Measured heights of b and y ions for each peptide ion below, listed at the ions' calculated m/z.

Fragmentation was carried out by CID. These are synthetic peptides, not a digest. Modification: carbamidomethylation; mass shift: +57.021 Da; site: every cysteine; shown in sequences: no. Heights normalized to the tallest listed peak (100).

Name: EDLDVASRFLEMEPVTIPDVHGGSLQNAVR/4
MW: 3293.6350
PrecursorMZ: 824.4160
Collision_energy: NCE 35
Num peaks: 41
519.776 1 y10²⁺
569.310 4 y11²⁺
573.793 2 b10²⁺
587.326 30 y5
630.334 2 y18³⁺
638.314 9 b11²⁺
674.014 2 y19³⁺
675.350 13 y13²⁺
703.835 10 b12²⁺
717.028 2 y20³⁺
730.325 2 b7
731.892 7 y14²⁺
754.723 8 y21³⁺
768.356 42 b13²⁺
782.416 13 y15²⁺
787.442 2 y7
803.746 1 y22³⁺
866.417 2 b15²⁺
880.476 100 y17²⁺
886.427 1 b8
901.485 2 y9
903.446 1 b25³⁺
908.469 5 y25³⁺
916.940 3 b16²⁺
944.997 4 y18²⁺
946.132 6 b26³⁺
973.482 1 b17²⁺
979.834 2 y27³⁺
984.147 2 b27³⁺
1007.826 1 b28³⁺
1010.518 3 y19²⁺
1017.529 2 y28³⁺
1033.495 2 b9
1038.544 2 y10
1075.039 1 y20²⁺
1137.612 1 y11
1146.579 5 b10
1275.622 3 b11
1349.692 2 y13
1406.662 1 b12
1535.705 4 b13

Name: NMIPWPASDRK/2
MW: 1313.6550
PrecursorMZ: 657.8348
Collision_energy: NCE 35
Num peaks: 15
246.091 9 b2
303.214 3 y2
359.175 24 b3
430.225 2 y7²⁺
478.751 19 y8²⁺
535.293 15 y9²⁺
584.782 2 b10²⁺
600.813 4 y10²⁺
642.307 2 b5
673.363 16 y6
859.442 3 y7
956.495 100 y8
1012.456 2 b9
1069.579 3 y9
1168.557 2 b10

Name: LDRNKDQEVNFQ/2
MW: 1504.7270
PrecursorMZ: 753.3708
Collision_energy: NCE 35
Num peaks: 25
294.145 33 y2
371.696 2 b6²⁺
385.219 9 b3
408.188 17 y3
435.725 2 b7²⁺
499.262 11 b4
500.246 13 b8²⁺
507.256 9 y4
549.781 28 b9²⁺
606.802 45 b10²⁺
627.357 34 b5
636.299 7 y5
639.315 74 y10²⁺
680.336 76 b11²⁺
696.829 5 y11²⁺
742.384 62 b6
764.357 14 y6
870.443 34 b7
879.384 3 y7
999.485 53 b8
1007.479 4 y8
1098.554 100 b9
1121.522 4 y9
1212.597 35 b10
1359.665 13 b11

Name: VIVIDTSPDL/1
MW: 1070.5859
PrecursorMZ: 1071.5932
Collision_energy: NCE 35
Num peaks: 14
312.228 1 b3
344.182 9 y3
425.312 6 b4
431.214 6 y4
532.261 6 y5
540.339 10 b5
641.387 21 b6
647.288 21 y6
728.419 100 b7
760.372 35 y7
825.472 6 b8
859.441 21 y8
940.499 24 b9
972.525 2 y9

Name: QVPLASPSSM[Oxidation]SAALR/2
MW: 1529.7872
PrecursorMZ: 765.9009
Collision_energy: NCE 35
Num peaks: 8
509.308 4 b5
511.750 2 y10²⁺
596.340 3 b6
652.337 100 y13²⁺
935.461 21 y9
1022.494 16 y10
1093.531 5 y11
1303.667 11 y13

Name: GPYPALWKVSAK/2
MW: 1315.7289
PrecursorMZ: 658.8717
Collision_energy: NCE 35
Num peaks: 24
218.150 1 y2
305.182 5 y3
318.145 16 b3
404.250 10 y4
415.198 1 b4
451.777 2 y8²⁺
457.250 2 b8²⁺
486.235 4 b5
500.303 71 y9²⁺
532.345 8 y5
550.300 1 b10²⁺
581.835 18 y10²⁺
599.319 11 b6
630.361 16 y11²⁺
718.425 18 y6
785.398 6 b7
831.509 9 y7
902.546 9 y8
913.493 4 b8
999.599 100 y9
1012.561 6 b9
1099.594 4 b10
1162.662 8 y10
1170.631 13 b11

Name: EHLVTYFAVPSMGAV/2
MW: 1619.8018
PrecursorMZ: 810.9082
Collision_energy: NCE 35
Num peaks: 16
377.185 1 y4
561.270 100 y6
580.309 1 b5
660.339 9 y7
688.339 3 b12²⁺
716.850 4 b13²⁺
731.376 4 y8
743.372 10 b6
752.369 26 b14²⁺
878.444 5 y9
890.441 5 b7
961.478 11 b8
1041.507 2 y10
1060.546 96 b9
1142.555 2 y11
1244.631 1 b11

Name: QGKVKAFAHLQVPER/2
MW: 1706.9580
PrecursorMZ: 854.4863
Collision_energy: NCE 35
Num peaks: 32
314.182 3 b3
401.214 66 y3
413.251 11 b4
439.746 2 y7²⁺
484.277 1 b9²⁺
500.283 28 y4
541.346 2 b5
584.317 4 y10²⁺
612.383 4 b6
628.341 39 y5
648.365 20 y11²⁺
654.383 2 b12²⁺
697.899 29 y12²⁺
702.909 4 b13²⁺
741.425 62 y6
759.451 9 b7
761.946 51 y13²⁺
767.430 10 b14²⁺
790.457 16 y14²⁺
830.488 15 b8
878.484 70 y7
949.521 72 y8
967.547 7 b9
1080.631 10 b10
1096.590 93 y9
1167.627 100 y10
1208.690 12 b11
1295.722 50 y11
1307.758 28 b12
1394.790 20 y12
1404.811 2 b13
1533.854 11 b14

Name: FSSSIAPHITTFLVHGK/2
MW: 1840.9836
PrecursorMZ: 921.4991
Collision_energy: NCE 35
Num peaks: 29
341.193 5 y3
440.262 3 y4
522.256 1 b5
553.346 3 y5
576.830 5 y10²⁺
593.293 2 b6
625.356 7 y11²⁺
660.875 6 y12²⁺
700.414 3 y6
717.417 2 y13²⁺
760.933 4 y14²⁺
801.462 5 y7
804.449 9 y15²⁺
819.936 11 b15²⁺
827.405 4 b8
848.446 8 b16²⁺
902.509 18 y8
940.489 8 b9
1015.594 8 y9
1041.536 3 b10
1142.584 2 b11
1152.652 6 y10
1249.705 100 y11
1289.652 4 b12
1320.742 30 y12
1402.737 7 b13
1433.826 2 y13
1501.805 21 b14
1638.864 3 b15

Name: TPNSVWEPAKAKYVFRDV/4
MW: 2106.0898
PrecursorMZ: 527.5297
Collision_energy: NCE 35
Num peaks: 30
199.108 7 b2
318.179 2 y5²⁺
389.214 3 y3
400.183 15 b4
431.915 100 y11³⁺
437.235 3 b12³⁺
463.758 3 y7²⁺
474.930 5 y12³⁺
499.251 23 b5
536.283 23 y4
536.956 28 y13³⁺
563.324 8 y9²⁺
569.979 10 y14³⁺
591.301 3 b11²⁺
598.843 45 y10²⁺
625.669 3 b16³⁺
635.351 10 y5
637.004 62 y16³⁺
647.369 87 y11²⁺
655.349 17 b12²⁺
664.011 8 b17³⁺
669.355 42 y17³⁺
685.330 13 b6
711.891 15 y12²⁺
736.880 3 b13²⁺
798.414 10 y6
804.930 35 y13²⁺
814.373 8 b7
854.464 5 y14²⁺
897.981 2 y15²⁺

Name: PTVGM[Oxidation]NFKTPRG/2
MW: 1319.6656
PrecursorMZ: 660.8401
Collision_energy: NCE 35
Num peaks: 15
329.193 80 y3
430.241 100 y4
512.256 30 y9²⁺
558.336 40 y5
561.790 80 y10²⁺
612.314 60 y11²⁺
616.276 10 b6
623.324 30 b11²⁺
705.404 20 y6
819.447 30 y7
891.439 50 b8
966.483 10 y8
992.487 20 b9
1023.504 40 y9
1122.572 10 y10

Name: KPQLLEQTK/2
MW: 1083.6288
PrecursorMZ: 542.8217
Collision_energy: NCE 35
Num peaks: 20
226.155 35 b2
248.160 9 y2
309.676 1 y5²⁺
354.214 7 b3
355.216 3 b6²⁺
376.219 11 y3
419.245 3 b7²⁺
430.248 1 y7²⁺
467.298 8 b4
469.769 19 b8²⁺
478.774 80 y8²⁺
505.262 20 y4
580.382 20 b5
618.346 27 y5
709.424 29 b6
731.430 44 y6
837.483 23 b7
859.488 29 y7
938.531 35 b8
956.541 100 y8

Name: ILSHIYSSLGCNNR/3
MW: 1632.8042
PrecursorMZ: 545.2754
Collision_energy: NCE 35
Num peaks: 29
227.175 2 b2
282.679 5 b5²⁺
289.162 2 y2
310.632 18 y5²⁺
364.211 1 b6²⁺
367.174 13 y6²⁺
403.205 15 y3
407.727 1 b7²⁺
410.690 5 y7²⁺
451.266 6 b4
454.206 4 y8²⁺
507.785 21 b9²⁺
536.295 18 b10²⁺
563.235 28 y4
564.350 9 b5
616.311 4 b11²⁺
620.257 100 y5
673.332 3 b12²⁺
704.325 7 y12²⁺
727.414 3 b6
730.354 2 b13²⁺
733.341 6 y6
760.867 2 y13²⁺
814.446 4 b7
820.373 1 y7
901.478 19 b8
907.405 1 y8
1014.562 7 b9
1071.583 2 b10

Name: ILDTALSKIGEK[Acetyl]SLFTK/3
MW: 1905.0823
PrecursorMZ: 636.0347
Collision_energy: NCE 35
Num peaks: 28
227.175 5 b2
342.202 3 b3
383.229 1 y6²⁺
395.229 2 y3
443.250 3 b4
476.261 3 y8²⁺
508.313 1 y4
514.287 8 b5
532.803 2 y9²⁺
595.345 3 y5
596.850 4 y10²⁺
627.371 6 b6
656.380 2 b12²⁺
696.909 24 y12²⁺
699.896 2 b13²⁺
714.403 2 b7
732.427 13 y13²⁺
765.451 2 y6
782.951 13 y14²⁺
829.972 1 b15²⁺
840.464 100 y15²⁺
842.498 3 b8
880.496 3 b16²⁺
894.493 1 y7
897.006 8 y16²⁺
951.515 5 y8
955.582 2 b9
1064.599 1 y9